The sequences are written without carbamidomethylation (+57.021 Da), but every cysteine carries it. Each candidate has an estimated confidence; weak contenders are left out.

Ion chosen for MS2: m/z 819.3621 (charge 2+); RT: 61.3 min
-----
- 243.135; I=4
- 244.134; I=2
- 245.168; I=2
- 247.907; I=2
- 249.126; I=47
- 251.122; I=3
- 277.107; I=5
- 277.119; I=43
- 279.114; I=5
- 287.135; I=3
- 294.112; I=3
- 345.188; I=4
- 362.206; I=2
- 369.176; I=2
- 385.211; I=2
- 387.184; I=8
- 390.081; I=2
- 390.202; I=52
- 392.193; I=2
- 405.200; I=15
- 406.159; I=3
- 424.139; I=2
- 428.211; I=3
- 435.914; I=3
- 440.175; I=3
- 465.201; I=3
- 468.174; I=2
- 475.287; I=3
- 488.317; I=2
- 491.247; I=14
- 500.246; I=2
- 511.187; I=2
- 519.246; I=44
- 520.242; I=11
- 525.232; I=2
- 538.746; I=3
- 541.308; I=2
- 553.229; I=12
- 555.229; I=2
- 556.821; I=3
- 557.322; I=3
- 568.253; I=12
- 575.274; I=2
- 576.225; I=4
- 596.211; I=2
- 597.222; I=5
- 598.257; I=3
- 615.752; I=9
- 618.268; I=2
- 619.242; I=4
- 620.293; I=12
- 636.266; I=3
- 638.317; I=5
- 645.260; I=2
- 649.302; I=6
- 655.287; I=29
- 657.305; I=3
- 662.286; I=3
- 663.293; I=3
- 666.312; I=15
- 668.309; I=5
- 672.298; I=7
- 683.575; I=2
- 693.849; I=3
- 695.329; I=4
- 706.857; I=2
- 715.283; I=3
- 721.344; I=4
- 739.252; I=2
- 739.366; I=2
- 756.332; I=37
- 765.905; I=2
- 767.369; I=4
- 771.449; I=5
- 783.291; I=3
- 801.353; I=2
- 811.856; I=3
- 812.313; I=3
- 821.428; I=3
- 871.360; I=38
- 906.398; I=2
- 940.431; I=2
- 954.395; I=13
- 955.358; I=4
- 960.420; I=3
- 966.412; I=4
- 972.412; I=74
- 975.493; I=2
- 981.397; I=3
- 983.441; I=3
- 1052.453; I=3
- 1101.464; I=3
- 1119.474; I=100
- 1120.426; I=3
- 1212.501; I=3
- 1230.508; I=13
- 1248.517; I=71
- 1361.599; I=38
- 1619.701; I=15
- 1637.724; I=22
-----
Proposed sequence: M(+31.99)LLEFTDTSYEEK (prob. 90%)
Modifications: dioxidation on M1
Elemental formula: C71H108N14O28S
Calculated monoisotopic mass: 1636.7178 Da
Intensity explained: 71%
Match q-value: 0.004
Protein: Glutathione S-transferase (GSTM3, Q2KIV8)
Protein's organism: Bos taurus
Neutral mass: 1636.710 Da
Peak identities: a(2) = 249.126 | b(2) = 277.119 | a(3) = 362.206 | y(3)-H2O = 387.184 | b(3) = 390.202 | y(3) = 405.200 | a(4) = 491.247 | b(4) = 519.246 | y(4) = 568.253 | y(10)-H2O^2 = 615.752 | a(5) = 638.317 | y(5) = 655.287 | b(5) = 666.312 | y(11)-H2O^2 = 672.298 | y(6) = 756.332 | y(7) = 871.360 | y(8)-H2O = 954.395 | y(8) = 972.412 | b(8) = 983.441 | b(9)-H2O = 1052.453 | y(9)-H2O = 1101.464 | y(9) = 1119.474 | y(10)-H2O = 1230.508 | y(10) = 1248.517 | y(11) = 1361.599

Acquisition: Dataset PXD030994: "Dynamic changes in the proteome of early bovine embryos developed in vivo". This sample is of Bos taurus origin. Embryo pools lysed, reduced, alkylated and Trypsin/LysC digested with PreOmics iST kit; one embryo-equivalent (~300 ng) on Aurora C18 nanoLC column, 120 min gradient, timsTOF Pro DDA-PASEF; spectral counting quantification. Proteolysis was carried out with trypsin. Acquired on timsTOF Pro.